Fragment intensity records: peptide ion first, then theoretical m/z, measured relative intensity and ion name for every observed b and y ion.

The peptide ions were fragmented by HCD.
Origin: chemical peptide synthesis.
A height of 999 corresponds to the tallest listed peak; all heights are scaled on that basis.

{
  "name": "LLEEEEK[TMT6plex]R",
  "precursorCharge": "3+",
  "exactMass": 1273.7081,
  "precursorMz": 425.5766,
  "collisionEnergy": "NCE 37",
  "mz": [175.119, 227.175, 266.692, 331.213, 395.735, 460.256, 524.777, 581.319],
  "intensity": [480, 100, 509, 100, 210, 280, 999, 749],
  "label": ["y1", "b2", "y2^2", "y3^2", "y4^2", "y5^2", "y6^2", "y7^2"]
}

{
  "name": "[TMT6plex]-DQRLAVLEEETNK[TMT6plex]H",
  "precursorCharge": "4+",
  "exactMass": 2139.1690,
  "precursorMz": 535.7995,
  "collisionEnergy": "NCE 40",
  "mz": [156.077, 257.171, 314.192, 315.182, 345.197, 364.716, 371.724, 407.243, 429.238, 456.777, 473.256, 493.759, 513.335, 558.280, 577.840, 599.334, 614.822, 627.378, 629.357, 642.361, 662.374, 706.883, 728.425, 757.407, 814.428, 857.468, 912.546, 1025.630, 1154.673],
  "intensity": [999, 90, 60, 70, 549, 80, 30, 110, 20, 210, 20, 10, 310, 20, 340, 40, 20, 80, 40, 290, 90, 160, 50, 30, 40, 10, 20, 10, 10],
  "label": ["y1", "y2^2", "y3^2", "b3^2", "b1", "y4^2", "b4^2", "b5^2", "y5^2", "b6^2", "b2", "y6^2", "y2", "y7^2", "b8^2", "y13^3", "y8^2", "y3", "b3", "b9^2", "b13^3", "b10^2", "y4", "b11^2", "b12^2", "y5", "b6", "b7", "b8"]
}

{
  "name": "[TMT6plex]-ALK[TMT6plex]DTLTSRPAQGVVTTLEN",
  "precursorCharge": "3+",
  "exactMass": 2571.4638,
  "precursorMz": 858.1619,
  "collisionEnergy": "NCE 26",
  "mz": [133.061, 262.103, 375.187, 386.278, 443.792, 476.235, 494.316, 550.858, 577.283, 601.381, 676.351, 722.948, 771.474, 806.993, 871.022, 949.067, 998.601, 1049.125, 1099.649, 1156.191, 1220.712],
  "intensity": [454, 590, 318, 45, 999, 182, 91, 136, 227, 91, 91, 318, 999, 91, 136, 363, 590, 318, 454, 363, 136],
  "label": ["y1", "y2", "y3", "b3^2", "b4^2", "y4", "b5^2", "b6^2", "y5", "b7^2", "y6", "b9^2", "b10^2", "b11^2", "b12^2", "b14^2", "b15^2", "b16^2", "b17^2", "b18^2", "b19^2"]
}

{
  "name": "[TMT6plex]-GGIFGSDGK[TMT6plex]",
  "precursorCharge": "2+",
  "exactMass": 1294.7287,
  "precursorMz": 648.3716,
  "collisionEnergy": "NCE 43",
  "mz": [287.192, 344.213, 376.276, 433.297, 457.297, 548.324, 604.366, 635.356, 661.387, 692.378, 748.419, 839.446, 863.446, 920.468, 952.530, 1009.552],
  "intensity": [220, 669, 160, 999, 589, 110, 200, 100, 120, 210, 70, 200, 300, 30, 20, 30],
  "label": ["b1", "b2", "y1", "y2", "b3", "y3", "b4", "y4", "b5", "y5", "b6", "y6", "b7", "b8", "y7", "y8"]
}

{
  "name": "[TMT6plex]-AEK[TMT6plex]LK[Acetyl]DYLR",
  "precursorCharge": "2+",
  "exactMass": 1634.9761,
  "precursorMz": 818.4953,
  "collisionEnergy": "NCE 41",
  "mz": [175.119, 288.203, 301.207, 430.250, 450.800, 451.266, 535.852, 566.293, 593.366, 674.897, 736.399, 787.508, 849.483, 900.592, 1070.697, 1185.724, 1206.741],
  "intensity": [889, 90, 240, 270, 20, 999, 70, 60, 410, 50, 40, 110, 40, 30, 20, 120, 40],
  "label": ["y1", "y2", "b1", "b2", "b4^2", "y3", "b5^2", "y4", "b6^2", "b7^2", "y5", "b3", "y6", "b4", "b5", "b6", "y7"]
}

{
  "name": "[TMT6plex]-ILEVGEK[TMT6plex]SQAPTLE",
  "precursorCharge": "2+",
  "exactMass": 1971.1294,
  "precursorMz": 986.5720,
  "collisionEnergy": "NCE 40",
  "mz": [148.060, 261.145, 343.254, 362.192, 456.338, 459.245, 530.282, 585.381, 614.389, 657.905, 684.449, 721.935, 741.471, 757.453, 805.980, 856.503, 870.513, 1102.631, 1227.771, 1288.695, 1314.803],
  "intensity": [60, 180, 999, 30, 390, 140, 20, 639, 110, 140, 170, 390, 90, 170, 20, 30, 110, 30, 20, 20, 10],
  "label": ["y1", "y2", "b1", "y3", "b2", "y4", "y5", "b3", "b7^2", "b8^2", "b4", "b9^2", "b5", "b10^2", "b11^2", "b12^2", "b6", "y8", "b7", "y10", "b8"]
}

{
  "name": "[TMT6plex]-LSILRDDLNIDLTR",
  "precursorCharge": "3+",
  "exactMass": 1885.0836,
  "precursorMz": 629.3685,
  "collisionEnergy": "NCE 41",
  "mz": [175.119, 276.167, 343.254, 389.251, 406.781, 430.286, 464.295, 504.278, 521.808, 543.370, 578.350, 617.362, 635.372, 656.454, 672.367, 691.914, 731.405, 749.427, 772.426, 805.969, 844.489, 856.493, 959.516, 1074.543, 1343.728],
  "intensity": [999, 70, 230, 679, 40, 50, 130, 140, 480, 280, 100, 110, 350, 140, 40, 50, 150, 539, 60, 30, 230, 70, 70, 60, 30],
  "label": ["y1", "y2", "b1", "y3", "b5^2", "b2", "b6^2", "y4", "b7^2", "b3", "b8^2", "y5", "b9^2", "b4", "y11^2", "b10^2", "y6", "b11^2", "y13^2", "b12^2", "y7", "b13^2", "y8", "y9", "y11"]
}

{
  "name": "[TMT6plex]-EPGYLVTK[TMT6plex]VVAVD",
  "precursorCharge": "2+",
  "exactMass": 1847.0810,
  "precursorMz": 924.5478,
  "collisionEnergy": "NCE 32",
  "mz": [233.113, 359.213, 456.266, 513.287, 673.908, 676.350, 723.442, 745.445, 772.976, 789.434, 808.495, 858.029, 859.545, 888.503, 960.593, 989.551, 1059.661, 1172.745, 1489.883],
  "intensity": [10, 999, 30, 30, 230, 80, 450, 50, 649, 70, 719, 589, 40, 60, 80, 20, 50, 30, 110],
  "label": ["y2", "b1", "b2", "b3", "b8^2", "b4", "b9^2", "y12^2", "b10^2", "b5", "b11^2", "b12^2", "y6", "b6", "y7", "b7", "y8", "y9", "y12"]
}

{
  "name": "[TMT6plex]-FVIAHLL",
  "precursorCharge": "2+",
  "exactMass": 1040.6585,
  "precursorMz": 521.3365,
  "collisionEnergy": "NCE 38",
  "mz": [245.186, 377.239, 382.245, 399.247, 455.789, 476.307, 589.391, 660.428, 797.487],
  "intensity": [40, 80, 30, 200, 20, 170, 310, 999, 50],
  "label": ["y2", "b1", "y3", "b5^2", "b6^2", "b2", "b3", "b4", "b5"]
}

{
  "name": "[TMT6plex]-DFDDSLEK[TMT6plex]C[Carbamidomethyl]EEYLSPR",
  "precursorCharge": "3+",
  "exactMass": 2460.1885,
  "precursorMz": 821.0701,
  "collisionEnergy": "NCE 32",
  "mz": [272.172, 345.197, 607.292, 635.351, 704.872, 705.866, 722.319, 764.394, 849.408, 870.445, 913.930, 927.959, 995.461, 1051.478, 1052.003, 1059.007, 1095.519, 1144.046],
  "intensity": [166, 333, 500, 333, 166, 333, 666, 166, 333, 999, 666, 500, 333, 166, 166, 333, 166, 166],
  "label": ["y2", "b1", "b3", "y5", "b8^2", "y9^2", "b4", "y6", "b10^2", "y12^2", "b11^2", "y13^2", "b12^2", "b7", "b13^2", "y15^2", "b14^2", "b15^2"]
}

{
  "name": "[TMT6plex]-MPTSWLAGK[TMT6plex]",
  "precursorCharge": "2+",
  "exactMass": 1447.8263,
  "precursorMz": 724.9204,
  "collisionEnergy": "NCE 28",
  "mz": [361.211, 376.276, 433.297, 458.263, 504.334, 544.819, 559.311, 617.418, 646.343, 803.498, 832.422, 890.530, 945.507, 991.577, 1016.544, 1088.630],
  "intensity": [999, 60, 190, 10, 210, 140, 40, 140, 70, 70, 50, 40, 50, 20, 40, 360],
  "label": ["b1", "y1", "y2", "b2", "y3", "y8^2", "b3", "y4", "b4", "y5", "b5", "y6", "b6", "y7", "b7", "y8"]
}

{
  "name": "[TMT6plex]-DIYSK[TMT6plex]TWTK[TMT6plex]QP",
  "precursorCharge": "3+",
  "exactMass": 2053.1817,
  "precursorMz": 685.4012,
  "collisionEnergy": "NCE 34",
  "mz": [116.071, 244.129, 345.197, 458.281, 533.321, 583.845, 601.387, 621.345, 673.913, 676.884, 702.435, 708.377, 717.429, 727.408, 798.961, 855.503, 888.514, 906.037, 989.562, 1065.635, 1166.682, 1352.761],
  "intensity": [71, 36, 999, 357, 303, 375, 268, 250, 107, 375, 375, 89, 214, 268, 303, 392, 196, 54, 143, 36, 36, 18],
  "label": ["y1", "y2", "b1", "b2", "b5^2", "b6^2", "y3", "b3", "y7^2", "b7^2", "y4", "b4", "y8^2", "b8^2", "y9^2", "y10^2", "y5", "b9^2", "y6", "b5", "b6", "b7"]
}

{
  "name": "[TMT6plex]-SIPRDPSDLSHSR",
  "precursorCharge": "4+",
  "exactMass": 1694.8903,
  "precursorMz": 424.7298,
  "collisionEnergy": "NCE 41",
  "mz": [175.119, 200.109, 243.625, 262.151, 300.167, 317.202, 342.224, 399.210, 399.737, 430.286, 448.264, 486.242, 491.780, 549.293, 599.326, 605.835, 633.813, 714.353, 798.467, 801.385, 898.438, 1097.579],
  "intensity": [450, 290, 110, 649, 20, 360, 160, 420, 819, 519, 90, 529, 130, 999, 90, 20, 20, 50, 10, 40, 30, 10],
  "label": ["y1", "y3^2", "y4^2", "y2", "y5^2", "b1", "b4^2", "y3", "b5^2", "b2", "b6^2", "y4", "b7^2", "b8^2", "y5", "b9^2", "y11^2", "y6", "b5", "y7", "y8", "b8"]
}